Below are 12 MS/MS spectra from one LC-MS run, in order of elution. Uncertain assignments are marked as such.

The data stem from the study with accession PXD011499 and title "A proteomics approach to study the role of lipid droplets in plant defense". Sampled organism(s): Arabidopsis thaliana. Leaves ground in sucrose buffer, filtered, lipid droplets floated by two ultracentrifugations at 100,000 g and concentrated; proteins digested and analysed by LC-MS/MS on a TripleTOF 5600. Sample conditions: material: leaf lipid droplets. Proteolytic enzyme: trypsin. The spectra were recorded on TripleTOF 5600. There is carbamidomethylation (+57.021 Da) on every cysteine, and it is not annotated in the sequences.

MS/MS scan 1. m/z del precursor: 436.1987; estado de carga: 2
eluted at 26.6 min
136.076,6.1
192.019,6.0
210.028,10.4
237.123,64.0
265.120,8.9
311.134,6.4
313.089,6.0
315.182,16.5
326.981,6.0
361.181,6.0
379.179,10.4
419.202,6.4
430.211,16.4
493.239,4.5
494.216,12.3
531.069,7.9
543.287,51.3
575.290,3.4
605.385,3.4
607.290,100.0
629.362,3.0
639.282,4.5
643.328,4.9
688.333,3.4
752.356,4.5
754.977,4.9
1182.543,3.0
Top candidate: TYLDGM(ox)R
Conf.: toss-up
Assignments:
136.076,6.1 = imm(Y)
192.019,6.0 = ?
210.028,10.4 = ?
237.123,64.0 = a(2)
265.120,8.9 = b(2)
311.134,6.4 = ?
313.089,6.0 = ?
315.182,16.5 = ?
326.981,6.0 = ?
361.181,6.0 = ?
379.179,10.4 = y(3)
419.202,6.4 = ?
430.211,16.4 = ?
493.239,4.5 = b(4)
494.216,12.3 = ?
531.069,7.9 = ?
543.287,51.3 = y(5)-CH4SO
575.290,3.4 = ?
605.385,3.4 = ?
607.290,100.0 = y(5)
629.362,3.0 = ?
639.282,4.5 = ?
643.328,4.9 = ?
688.333,3.4 = ?
752.356,4.5 = ?
754.977,4.9 = ?
1182.543,3.0 = ?

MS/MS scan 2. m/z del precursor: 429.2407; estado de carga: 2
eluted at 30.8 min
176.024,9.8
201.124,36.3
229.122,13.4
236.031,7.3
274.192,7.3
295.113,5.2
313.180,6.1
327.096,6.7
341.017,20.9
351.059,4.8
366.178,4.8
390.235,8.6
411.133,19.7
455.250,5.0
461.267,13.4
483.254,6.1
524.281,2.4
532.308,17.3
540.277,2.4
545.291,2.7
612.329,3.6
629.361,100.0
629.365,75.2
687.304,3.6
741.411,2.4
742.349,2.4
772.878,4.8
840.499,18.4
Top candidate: DIPAASGVK
Conf.: near certain
PTMs: none
Assignments:
176.024,9.8 = ?
201.124,36.3 = a(2)
229.122,13.4 = ?
236.031,7.3 = ?
274.192,7.3 = ?
295.113,5.2 = ?
313.180,6.1 = ?
327.096,6.7 = ?
341.017,20.9 = ?
351.059,4.8 = ?
366.178,4.8 = ?
390.235,8.6 = y(4)
411.133,19.7 = ?
455.250,5.0 = ?
461.267,13.4 = y(5)
483.254,6.1 = internal PAASGV
524.281,2.4 = ?
532.308,17.3 = y(6)
540.277,2.4 = ?
545.291,2.7 = ?
612.329,3.6 = y(7)-NH3
629.361,100.0 = y(7)
629.365,75.2 = ?
687.304,3.6 = ?
741.411,2.4 = ?
742.349,2.4 = ?
772.878,4.8 = ?
840.499,18.4 = ?

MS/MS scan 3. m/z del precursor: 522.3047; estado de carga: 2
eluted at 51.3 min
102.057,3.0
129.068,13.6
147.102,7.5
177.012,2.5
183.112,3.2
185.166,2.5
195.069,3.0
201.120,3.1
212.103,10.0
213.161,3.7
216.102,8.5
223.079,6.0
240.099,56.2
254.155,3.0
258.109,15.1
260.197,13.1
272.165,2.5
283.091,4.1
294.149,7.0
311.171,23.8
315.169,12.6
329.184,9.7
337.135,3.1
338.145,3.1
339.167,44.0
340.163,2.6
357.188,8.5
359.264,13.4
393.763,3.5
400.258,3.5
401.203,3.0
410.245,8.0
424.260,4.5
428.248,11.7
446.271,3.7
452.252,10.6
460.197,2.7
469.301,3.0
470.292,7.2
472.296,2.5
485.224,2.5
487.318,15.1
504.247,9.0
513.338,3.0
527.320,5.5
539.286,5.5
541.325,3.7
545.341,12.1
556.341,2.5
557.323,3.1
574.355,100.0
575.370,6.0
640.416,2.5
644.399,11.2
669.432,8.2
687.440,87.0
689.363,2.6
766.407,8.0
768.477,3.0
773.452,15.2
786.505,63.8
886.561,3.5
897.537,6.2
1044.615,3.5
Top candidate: EQVLSQVLK
Conf.: near certain
PTMs: none
Assignments:
102.057,3.0 = a(1)
129.068,13.6 = ?
147.102,7.5 = ?
177.012,2.5 = ?
183.112,3.2 = ?
185.166,2.5 = internal VL-CO
195.069,3.0 = ?
201.120,3.1 = ?
212.103,10.0 = ?
213.161,3.7 = internal VL
216.102,8.5 = ?
223.079,6.0 = ?
240.099,56.2 = b(2)-H2O
254.155,3.0 = ?
258.109,15.1 = b(2)
260.197,13.1 = y(2)
272.165,2.5 = ?
283.091,4.1 = ?
294.149,7.0 = ?
311.171,23.8 = ?
315.169,12.6 = ?
329.184,9.7 = a(3)
337.135,3.1 = ?
338.145,3.1 = ?
339.167,44.0 = b(3)-H2O
340.163,2.6 = ?
357.188,8.5 = ?
359.264,13.4 = y(3)
393.763,3.5 = y(7)^2+
400.258,3.5 = ?
401.203,3.0 = ?
410.245,8.0 = ?
424.260,4.5 = ?
428.248,11.7 = internal QVLS
446.271,3.7 = ?
452.252,10.6 = b(4)-H2O
460.197,2.7 = ?
469.301,3.0 = ?
470.292,7.2 = y(4)-NH3
472.296,2.5 = ?
485.224,2.5 = ?
487.318,15.1 = y(4)
504.247,9.0 = ?
513.338,3.0 = ?
527.320,5.5 = ?
539.286,5.5 = b(5)-H2O
541.325,3.7 = ?
545.341,12.1 = ?
556.341,2.5 = y(5)-H2O
557.323,3.1 = y(5)-NH3
574.355,100.0 = y(5)
575.370,6.0 = ?
640.416,2.5 = ?
644.399,11.2 = ?
669.432,8.2 = y(6)-H2O
687.440,87.0 = y(6)
689.363,2.6 = ?
766.407,8.0 = b(7)-H2O
768.477,3.0 = ?
773.452,15.2 = ?
786.505,63.8 = y(7)
886.561,3.5 = ?
897.537,6.2 = y(8)-NH3
1044.615,3.5 = ?

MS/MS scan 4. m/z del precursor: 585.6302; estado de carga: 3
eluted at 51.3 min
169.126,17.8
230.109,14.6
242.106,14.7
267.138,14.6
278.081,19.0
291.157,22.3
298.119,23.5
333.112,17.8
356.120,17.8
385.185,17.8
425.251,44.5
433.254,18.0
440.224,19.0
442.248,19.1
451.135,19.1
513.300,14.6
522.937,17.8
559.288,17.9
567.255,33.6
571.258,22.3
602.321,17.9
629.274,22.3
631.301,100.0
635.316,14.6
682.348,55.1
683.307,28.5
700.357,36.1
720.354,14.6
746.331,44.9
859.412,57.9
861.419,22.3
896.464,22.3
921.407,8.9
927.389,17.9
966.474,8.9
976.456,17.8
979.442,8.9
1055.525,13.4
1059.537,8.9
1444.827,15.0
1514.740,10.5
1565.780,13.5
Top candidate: QTVIEEPVIDPNSGEK
Conf.: very likely
PTMs: none
Assignments:
169.126,17.8 = ?
230.109,14.6 = b(2)
242.106,14.7 = ?
267.138,14.6 = ?
278.081,19.0 = ?
291.157,22.3 = ?
298.119,23.5 = ?
333.112,17.8 = ?
356.120,17.8 = ?
385.185,17.8 = ?
425.251,44.5 = ?
433.254,18.0 = ?
440.224,19.0 = ?
442.248,19.1 = ?
451.135,19.1 = ?
513.300,14.6 = ?
522.937,17.8 = ?
559.288,17.9 = ?
567.255,33.6 = ?
571.258,22.3 = ?
602.321,17.9 = ?
629.274,22.3 = ?
631.301,100.0 = y(6)
635.316,14.6 = ?
682.348,55.1 = b(6)-H2O
683.307,28.5 = ?
700.357,36.1 = b(6)
720.354,14.6 = ?
746.331,44.9 = y(7)
859.412,57.9 = y(8)
861.419,22.3 = ?
896.464,22.3 = b(8)
921.407,8.9 = ?
927.389,17.9 = ?
966.474,8.9 = ?
976.456,17.8 = ?
979.442,8.9 = ?
1055.525,13.4 = y(10)
1059.537,8.9 = ?
1444.827,15.0 = ?
1514.740,10.5 = ?
1565.780,13.5 = ?

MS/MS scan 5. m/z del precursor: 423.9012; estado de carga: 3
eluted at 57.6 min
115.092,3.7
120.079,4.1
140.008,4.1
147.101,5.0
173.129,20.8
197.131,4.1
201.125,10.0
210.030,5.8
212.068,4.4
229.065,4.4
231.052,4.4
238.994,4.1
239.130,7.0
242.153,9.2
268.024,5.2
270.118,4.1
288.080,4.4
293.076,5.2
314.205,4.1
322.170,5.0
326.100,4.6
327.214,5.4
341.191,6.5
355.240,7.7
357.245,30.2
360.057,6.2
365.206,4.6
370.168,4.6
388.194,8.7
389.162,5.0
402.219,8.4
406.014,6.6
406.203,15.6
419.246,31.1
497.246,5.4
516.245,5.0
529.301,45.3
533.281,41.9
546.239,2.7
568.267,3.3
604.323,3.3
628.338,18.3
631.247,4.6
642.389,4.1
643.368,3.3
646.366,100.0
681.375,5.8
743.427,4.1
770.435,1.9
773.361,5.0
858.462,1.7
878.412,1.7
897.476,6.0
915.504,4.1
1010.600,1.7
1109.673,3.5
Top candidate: AAVIGDTIGDPLK
Conf.: near certain
PTMs: none
Assignments:
115.092,3.7 = ?
120.079,4.1 = ?
140.008,4.1 = ?
147.101,5.0 = ?
173.129,20.8 = ?
197.131,4.1 = ?
201.125,10.0 = ?
210.030,5.8 = ?
212.068,4.4 = ?
229.065,4.4 = ?
231.052,4.4 = ?
238.994,4.1 = ?
239.130,7.0 = ?
242.153,9.2 = b(3)
268.024,5.2 = ?
270.118,4.1 = ?
288.080,4.4 = ?
293.076,5.2 = ?
314.205,4.1 = ?
322.170,5.0 = ?
326.100,4.6 = ?
327.214,5.4 = ?
341.191,6.5 = ?
355.240,7.7 = b(4)
357.245,30.2 = y(3)
360.057,6.2 = ?
365.206,4.6 = ?
370.168,4.6 = ?
388.194,8.7 = ?
389.162,5.0 = ?
402.219,8.4 = ?
406.014,6.6 = ?
406.203,15.6 = ?
419.246,31.1 = ?
497.246,5.4 = ?
516.245,5.0 = ?
529.301,45.3 = y(5)
533.281,41.9 = ?
546.239,2.7 = ?
568.267,3.3 = ?
604.323,3.3 = ?
628.338,18.3 = b(7)
631.247,4.6 = ?
642.389,4.1 = y(6)
643.368,3.3 = ?
646.366,100.0 = ?
681.375,5.8 = ?
743.427,4.1 = y(7)
770.435,1.9 = ?
773.361,5.0 = ?
858.462,1.7 = y(8)
878.412,1.7 = ?
897.476,6.0 = y(9)-H2O
915.504,4.1 = y(9)
1010.600,1.7 = ?
1109.673,3.5 = ?

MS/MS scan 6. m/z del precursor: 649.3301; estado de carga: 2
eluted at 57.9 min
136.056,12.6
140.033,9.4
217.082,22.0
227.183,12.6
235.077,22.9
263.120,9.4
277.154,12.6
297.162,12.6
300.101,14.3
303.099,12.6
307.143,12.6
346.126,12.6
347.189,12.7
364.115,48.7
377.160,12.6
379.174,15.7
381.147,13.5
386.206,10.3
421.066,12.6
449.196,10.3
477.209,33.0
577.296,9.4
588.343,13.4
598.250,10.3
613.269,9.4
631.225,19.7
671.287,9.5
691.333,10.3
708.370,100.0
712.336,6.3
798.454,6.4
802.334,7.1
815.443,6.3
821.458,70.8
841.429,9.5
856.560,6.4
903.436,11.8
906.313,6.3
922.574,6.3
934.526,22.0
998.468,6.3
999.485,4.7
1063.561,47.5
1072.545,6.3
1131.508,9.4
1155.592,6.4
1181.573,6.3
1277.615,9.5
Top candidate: SM(ox)ELLGEIYAR
Conf.: very likely
PTMs: oxidation on M2
Assignments:
136.056,12.6 = ?
140.033,9.4 = ?
217.082,22.0 = ?
227.183,12.6 = ?
235.077,22.9 = b(2)
263.120,9.4 = ?
277.154,12.6 = internal IY
297.162,12.6 = ?
300.101,14.3 = ?
303.099,12.6 = ?
307.143,12.6 = ?
346.126,12.6 = ?
347.189,12.7 = ?
364.115,48.7 = b(3)
377.160,12.6 = ?
379.174,15.7 = ?
381.147,13.5 = ?
386.206,10.3 = ?
421.066,12.6 = ?
449.196,10.3 = ?
477.209,33.0 = b(4)
577.296,9.4 = ?
588.343,13.4 = ?
598.250,10.3 = ?
613.269,9.4 = ?
631.225,19.7 = ?
671.287,9.5 = ?
691.333,10.3 = y(6)-NH3
708.370,100.0 = y(6)
712.336,6.3 = ?
798.454,6.4 = ?
802.334,7.1 = ?
815.443,6.3 = ?
821.458,70.8 = y(7)
841.429,9.5 = ?
856.560,6.4 = ?
903.436,11.8 = ?
906.313,6.3 = ?
922.574,6.3 = ?
934.526,22.0 = y(8)
998.468,6.3 = ?
999.485,4.7 = ?
1063.561,47.5 = y(9)
1072.545,6.3 = ?
1131.508,9.4 = ?
1155.592,6.4 = ?
1181.573,6.3 = ?
1277.615,9.5 = ?

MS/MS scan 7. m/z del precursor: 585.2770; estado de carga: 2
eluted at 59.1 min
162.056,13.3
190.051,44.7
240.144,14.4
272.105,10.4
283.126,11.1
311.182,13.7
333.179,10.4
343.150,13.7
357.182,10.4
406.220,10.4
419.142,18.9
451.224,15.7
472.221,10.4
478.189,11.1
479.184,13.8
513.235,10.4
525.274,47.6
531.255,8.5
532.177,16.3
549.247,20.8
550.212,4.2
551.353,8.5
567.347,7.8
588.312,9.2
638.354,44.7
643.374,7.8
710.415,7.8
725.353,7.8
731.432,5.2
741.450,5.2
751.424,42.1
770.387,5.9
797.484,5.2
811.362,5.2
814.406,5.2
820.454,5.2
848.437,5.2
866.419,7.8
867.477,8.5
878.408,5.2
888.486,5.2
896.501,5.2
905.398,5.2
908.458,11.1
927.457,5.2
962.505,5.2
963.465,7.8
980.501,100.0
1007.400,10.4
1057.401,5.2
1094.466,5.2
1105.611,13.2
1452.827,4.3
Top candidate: (ac)-M(ox)NDLLSGSFK
Conf.: very likely
PTMs: acetylation on the N-terminus and oxidation on M1
Assignments:
162.056,13.3 = a(1)
190.051,44.7 = b(1)
240.144,14.4 = ?
272.105,10.4 = ?
283.126,11.1 = ?
311.182,13.7 = ?
333.179,10.4 = ?
343.150,13.7 = ?
357.182,10.4 = ?
406.220,10.4 = ?
419.142,18.9 = ?
451.224,15.7 = ?
472.221,10.4 = ?
478.189,11.1 = ?
479.184,13.8 = ?
513.235,10.4 = ?
525.274,47.6 = y(5)
531.255,8.5 = ?
532.177,16.3 = ?
549.247,20.8 = ?
550.212,4.2 = ?
551.353,8.5 = ?
567.347,7.8 = ?
588.312,9.2 = ?
638.354,44.7 = y(6)
643.374,7.8 = ?
710.415,7.8 = ?
725.353,7.8 = ?
731.432,5.2 = ?
741.450,5.2 = ?
751.424,42.1 = y(7)
770.387,5.9 = ?
797.484,5.2 = ?
811.362,5.2 = ?
814.406,5.2 = ?
820.454,5.2 = ?
848.437,5.2 = y(8)-H2O
866.419,7.8 = ?
867.477,8.5 = ?
878.408,5.2 = ?
888.486,5.2 = ?
896.501,5.2 = ?
905.398,5.2 = ?
908.458,11.1 = ?
927.457,5.2 = ?
962.505,5.2 = y(9)-H2O
963.465,7.8 = y(9)-NH3
980.501,100.0 = y(9)
1007.400,10.4 = ?
1057.401,5.2 = ?
1094.466,5.2 = ?
1105.611,13.2 = ?
1452.827,4.3 = ?

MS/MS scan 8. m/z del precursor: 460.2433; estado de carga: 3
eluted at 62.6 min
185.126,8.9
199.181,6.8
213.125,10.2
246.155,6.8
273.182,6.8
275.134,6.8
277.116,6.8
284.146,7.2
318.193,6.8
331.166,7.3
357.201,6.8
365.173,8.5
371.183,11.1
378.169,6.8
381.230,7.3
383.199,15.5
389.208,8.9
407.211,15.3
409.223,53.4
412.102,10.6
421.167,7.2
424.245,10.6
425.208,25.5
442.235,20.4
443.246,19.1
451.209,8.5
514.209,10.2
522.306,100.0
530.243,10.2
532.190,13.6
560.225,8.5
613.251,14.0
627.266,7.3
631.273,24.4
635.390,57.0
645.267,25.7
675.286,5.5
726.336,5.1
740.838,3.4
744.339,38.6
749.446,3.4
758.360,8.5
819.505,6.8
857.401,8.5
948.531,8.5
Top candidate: VDDTEALILYAR
Conf.: very likely
PTMs: none
Assignments:
185.126,8.9 = ?
199.181,6.8 = ?
213.125,10.2 = ?
246.155,6.8 = y(2)
273.182,6.8 = ?
275.134,6.8 = ?
277.116,6.8 = ?
284.146,7.2 = ?
318.193,6.8 = y(5)^2+
331.166,7.3 = ?
357.201,6.8 = ?
365.173,8.5 = ?
371.183,11.1 = ?
378.169,6.8 = ?
381.230,7.3 = ?
383.199,15.5 = ?
389.208,8.9 = ?
407.211,15.3 = ?
409.223,53.4 = y(3)
412.102,10.6 = ?
421.167,7.2 = ?
424.245,10.6 = ?
425.208,25.5 = ?
442.235,20.4 = ?
443.246,19.1 = ?
451.209,8.5 = ?
514.209,10.2 = ?
522.306,100.0 = y(4)
530.243,10.2 = ?
532.190,13.6 = ?
560.225,8.5 = b(5)
613.251,14.0 = b(6)-H2O
627.266,7.3 = ?
631.273,24.4 = ?
635.390,57.0 = y(5)
645.267,25.7 = ?
675.286,5.5 = ?
726.336,5.1 = b(7)-H2O
740.838,3.4 = ?
744.339,38.6 = b(7)
749.446,3.4 = ?
758.360,8.5 = ?
819.505,6.8 = y(7)
857.401,8.5 = ?
948.531,8.5 = ?

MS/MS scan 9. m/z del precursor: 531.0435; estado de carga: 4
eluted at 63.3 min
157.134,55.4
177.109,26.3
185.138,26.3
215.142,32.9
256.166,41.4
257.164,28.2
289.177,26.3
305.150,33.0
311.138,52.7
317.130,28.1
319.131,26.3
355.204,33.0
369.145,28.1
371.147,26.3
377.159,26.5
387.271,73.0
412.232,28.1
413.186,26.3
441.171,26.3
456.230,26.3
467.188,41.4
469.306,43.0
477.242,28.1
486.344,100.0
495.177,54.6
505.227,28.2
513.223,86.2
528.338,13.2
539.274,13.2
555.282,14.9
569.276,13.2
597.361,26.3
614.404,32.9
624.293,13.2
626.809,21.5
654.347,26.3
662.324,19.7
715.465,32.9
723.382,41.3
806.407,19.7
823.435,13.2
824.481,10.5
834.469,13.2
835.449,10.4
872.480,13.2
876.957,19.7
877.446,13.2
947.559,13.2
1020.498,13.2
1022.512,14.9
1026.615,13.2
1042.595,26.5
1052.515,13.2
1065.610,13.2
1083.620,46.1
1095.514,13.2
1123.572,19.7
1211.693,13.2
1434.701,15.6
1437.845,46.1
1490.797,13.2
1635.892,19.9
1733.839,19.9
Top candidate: ALALGEEPEKGPDVTQVLVR
Conf.: very likely
PTMs: none
Assignments:
157.134,55.4 = a(2)
177.109,26.3 = ?
185.138,26.3 = ?
215.142,32.9 = ?
256.166,41.4 = b(3)
257.164,28.2 = y(2)-NH3
289.177,26.3 = ?
305.150,33.0 = ?
311.138,52.7 = ?
317.130,28.1 = ?
319.131,26.3 = ?
355.204,33.0 = ?
369.145,28.1 = ?
371.147,26.3 = ?
377.159,26.5 = ?
387.271,73.0 = y(3)
412.232,28.1 = ?
413.186,26.3 = ?
441.171,26.3 = ?
456.230,26.3 = ?
467.188,41.4 = ?
469.306,43.0 = y(4)-NH3
477.242,28.1 = ?
486.344,100.0 = y(4)
495.177,54.6 = ?
505.227,28.2 = ?
513.223,86.2 = ?
528.338,13.2 = ?
539.274,13.2 = b(11)-H2O^2+
555.282,14.9 = ?
569.276,13.2 = ?
597.361,26.3 = y(5)-NH3
614.404,32.9 = y(5)
624.293,13.2 = ?
626.809,21.5 = ?
654.347,26.3 = ?
662.324,19.7 = ?
715.465,32.9 = ?
723.382,41.3 = ?
806.407,19.7 = ?
823.435,13.2 = ?
824.481,10.5 = ?
834.469,13.2 = ?
835.449,10.4 = ?
872.480,13.2 = ?
876.957,19.7 = y(16)^2+
877.446,13.2 = ?
947.559,13.2 = ?
1020.498,13.2 = ?
1022.512,14.9 = ?
1026.615,13.2 = ?
1042.595,26.5 = ?
1052.515,13.2 = ?
1065.610,13.2 = y(10)-H2O
1083.620,46.1 = y(10)
1095.514,13.2 = ?
1123.572,19.7 = ?
1211.693,13.2 = y(11)
1434.701,15.6 = ?
1437.845,46.1 = ?
1490.797,13.2 = ?
1635.892,19.9 = ?
1733.839,19.9 = ?

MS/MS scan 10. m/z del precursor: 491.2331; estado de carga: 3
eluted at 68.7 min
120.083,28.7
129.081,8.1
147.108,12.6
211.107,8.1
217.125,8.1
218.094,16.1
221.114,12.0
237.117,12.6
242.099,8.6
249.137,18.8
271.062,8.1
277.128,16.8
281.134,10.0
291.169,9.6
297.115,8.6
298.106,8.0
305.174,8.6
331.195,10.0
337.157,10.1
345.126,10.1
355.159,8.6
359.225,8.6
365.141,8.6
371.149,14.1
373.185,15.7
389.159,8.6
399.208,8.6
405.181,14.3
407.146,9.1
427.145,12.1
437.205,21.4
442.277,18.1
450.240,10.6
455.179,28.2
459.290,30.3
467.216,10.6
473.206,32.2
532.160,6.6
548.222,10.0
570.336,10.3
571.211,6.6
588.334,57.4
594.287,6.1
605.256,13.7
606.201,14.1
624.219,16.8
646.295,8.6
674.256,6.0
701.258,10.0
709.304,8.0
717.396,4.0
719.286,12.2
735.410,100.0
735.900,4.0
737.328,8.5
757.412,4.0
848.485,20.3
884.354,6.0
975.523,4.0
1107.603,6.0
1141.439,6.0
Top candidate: GCFDGSLFEQIAK
Conf.: very likely
PTMs: only the fixed ones; Organism: Arabidopsis thaliana
Assignments:
120.083,28.7 = imm(F)
129.081,8.1 = ?
147.108,12.6 = ?
211.107,8.1 = ?
217.125,8.1 = ?
218.094,16.1 = ?
221.114,12.0 = ?
237.117,12.6 = ?
242.099,8.6 = ?
249.137,18.8 = ?
271.062,8.1 = ?
277.128,16.8 = ?
281.134,10.0 = ?
291.169,9.6 = ?
297.115,8.6 = ?
298.106,8.0 = ?
305.174,8.6 = ?
331.195,10.0 = ?
337.157,10.1 = ?
345.126,10.1 = ?
355.159,8.6 = ?
359.225,8.6 = ?
365.141,8.6 = ?
371.149,14.1 = ?
373.185,15.7 = ?
389.159,8.6 = ?
399.208,8.6 = ?
405.181,14.3 = ?
407.146,9.1 = ?
427.145,12.1 = ?
437.205,21.4 = ?
442.277,18.1 = ?
450.240,10.6 = ?
455.179,28.2 = ?
459.290,30.3 = y(4)
467.216,10.6 = ?
473.206,32.2 = ?
532.160,6.6 = ?
548.222,10.0 = ?
570.336,10.3 = y(5)-H2O
571.211,6.6 = ?
588.334,57.4 = y(5)
594.287,6.1 = ?
605.256,13.7 = ?
606.201,14.1 = b(6)-H2O
624.219,16.8 = b(6)
646.295,8.6 = ?
674.256,6.0 = ?
701.258,10.0 = ?
709.304,8.0 = ?
717.396,4.0 = y(6)-H2O
719.286,12.2 = b(7)-H2O
735.410,100.0 = y(6)
735.900,4.0 = ?
737.328,8.5 = ?
757.412,4.0 = ?
848.485,20.3 = y(7)
884.354,6.0 = b(8)
975.523,4.0 = y(9)-NH3
1107.603,6.0 = ?
1141.439,6.0 = b(10)

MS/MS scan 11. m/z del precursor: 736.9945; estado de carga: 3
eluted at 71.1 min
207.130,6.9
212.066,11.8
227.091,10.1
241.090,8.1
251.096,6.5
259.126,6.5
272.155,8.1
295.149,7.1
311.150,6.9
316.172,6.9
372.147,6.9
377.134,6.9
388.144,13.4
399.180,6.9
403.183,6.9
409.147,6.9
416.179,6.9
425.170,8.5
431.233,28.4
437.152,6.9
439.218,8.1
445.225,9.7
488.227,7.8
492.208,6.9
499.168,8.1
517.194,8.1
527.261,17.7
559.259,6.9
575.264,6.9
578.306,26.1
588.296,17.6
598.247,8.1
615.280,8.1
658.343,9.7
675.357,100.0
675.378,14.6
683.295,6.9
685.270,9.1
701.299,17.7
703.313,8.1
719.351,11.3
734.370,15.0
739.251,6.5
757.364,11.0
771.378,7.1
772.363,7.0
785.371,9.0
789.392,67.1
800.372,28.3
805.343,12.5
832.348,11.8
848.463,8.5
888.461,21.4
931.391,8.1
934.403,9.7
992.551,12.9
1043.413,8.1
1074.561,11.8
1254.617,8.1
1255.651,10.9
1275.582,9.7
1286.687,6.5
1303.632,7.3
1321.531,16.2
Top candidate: YDPNPFAEEEEVNPFANAR
Conf.: very likely
PTMs: none
Assignments:
207.130,6.9 = ?
212.066,11.8 = ?
227.091,10.1 = ?
241.090,8.1 = ?
251.096,6.5 = a(2)
259.126,6.5 = ?
272.155,8.1 = ?
295.149,7.1 = ?
311.150,6.9 = ?
316.172,6.9 = ?
372.147,6.9 = ?
377.134,6.9 = ?
388.144,13.4 = ?
399.180,6.9 = ?
403.183,6.9 = ?
409.147,6.9 = ?
416.179,6.9 = ?
425.170,8.5 = ?
431.233,28.4 = y(4)
437.152,6.9 = ?
439.218,8.1 = ?
445.225,9.7 = ?
488.227,7.8 = ?
492.208,6.9 = ?
499.168,8.1 = ?
517.194,8.1 = ?
527.261,17.7 = internal PNPFA
559.259,6.9 = ?
575.264,6.9 = ?
578.306,26.1 = y(5)
588.296,17.6 = ?
598.247,8.1 = ?
615.280,8.1 = ?
658.343,9.7 = y(6)-NH3
675.357,100.0 = y(6)
675.378,14.6 = ?
683.295,6.9 = ?
685.270,9.1 = ?
701.299,17.7 = ?
703.313,8.1 = ?
719.351,11.3 = ?
734.370,15.0 = ?
739.251,6.5 = ?
757.364,11.0 = ?
771.378,7.1 = ?
772.363,7.0 = y(7)-NH3
785.371,9.0 = ?
789.392,67.1 = y(7)
800.372,28.3 = ?
805.343,12.5 = b(7)
832.348,11.8 = ?
848.463,8.5 = ?
888.461,21.4 = y(8)
931.391,8.1 = ?
934.403,9.7 = b(8)
992.551,12.9 = ?
1043.413,8.1 = ?
1074.561,11.8 = ?
1254.617,8.1 = ?
1255.651,10.9 = ?
1275.582,9.7 = y(11)
1286.687,6.5 = ?
1303.632,7.3 = ?
1321.531,16.2 = b(11)

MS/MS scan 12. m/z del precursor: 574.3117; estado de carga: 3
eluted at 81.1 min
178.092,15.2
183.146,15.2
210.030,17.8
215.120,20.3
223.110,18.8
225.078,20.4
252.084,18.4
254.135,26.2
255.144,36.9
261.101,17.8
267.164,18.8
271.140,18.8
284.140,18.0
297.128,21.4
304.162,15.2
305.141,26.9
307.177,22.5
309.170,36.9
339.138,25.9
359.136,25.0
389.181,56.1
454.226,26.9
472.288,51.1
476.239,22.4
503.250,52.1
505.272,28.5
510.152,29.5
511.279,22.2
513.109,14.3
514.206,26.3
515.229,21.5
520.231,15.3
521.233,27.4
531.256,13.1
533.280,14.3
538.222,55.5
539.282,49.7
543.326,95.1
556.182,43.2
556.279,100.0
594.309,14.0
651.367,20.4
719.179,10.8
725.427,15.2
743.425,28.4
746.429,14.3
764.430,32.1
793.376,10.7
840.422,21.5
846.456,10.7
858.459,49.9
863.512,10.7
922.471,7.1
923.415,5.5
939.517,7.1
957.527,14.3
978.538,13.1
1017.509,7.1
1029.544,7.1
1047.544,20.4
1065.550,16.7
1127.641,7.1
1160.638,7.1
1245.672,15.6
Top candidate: GPVGSPVGLVDSLASLPR
Conf.: very likely
PTMs: none
Assignments:
178.092,15.2 = ?
183.146,15.2 = ?
210.030,17.8 = ?
215.120,20.3 = ?
223.110,18.8 = ?
225.078,20.4 = ?
252.084,18.4 = ?
254.135,26.2 = ?
255.144,36.9 = y(2)-NH3
261.101,17.8 = ?
267.164,18.8 = ?
271.140,18.8 = ?
284.140,18.0 = ?
297.128,21.4 = ?
304.162,15.2 = ?
305.141,26.9 = ?
307.177,22.5 = ?
309.170,36.9 = ?
339.138,25.9 = ?
359.136,25.0 = ?
389.181,56.1 = ?
454.226,26.9 = ?
472.288,51.1 = y(4)
476.239,22.4 = ?
503.250,52.1 = ?
505.272,28.5 = ?
510.152,29.5 = ?
511.279,22.2 = ?
513.109,14.3 = ?
514.206,26.3 = ?
515.229,21.5 = ?
520.231,15.3 = ?
521.233,27.4 = ?
531.256,13.1 = ?
533.280,14.3 = ?
538.222,55.5 = ?
539.282,49.7 = ?
543.326,95.1 = y(5)
556.182,43.2 = ?
556.279,100.0 = ?
594.309,14.0 = ?
651.367,20.4 = ?
719.179,10.8 = ?
725.427,15.2 = y(7)-H2O
743.425,28.4 = ?
746.429,14.3 = b(9)-H2O
764.430,32.1 = b(9)
793.376,10.7 = ?
840.422,21.5 = ?
846.456,10.7 = ?
858.459,49.9 = y(8)
863.512,10.7 = b(10)
922.471,7.1 = ?
923.415,5.5 = ?
939.517,7.1 = y(9)-H2O
957.527,14.3 = y(9)
978.538,13.1 = b(11)
1017.509,7.1 = ?
1029.544,7.1 = ?
1047.544,20.4 = b(12)-H2O
1065.550,16.7 = b(12)
1127.641,7.1 = y(11)
1160.638,7.1 = b(13)-H2O
1245.672,15.6 = ?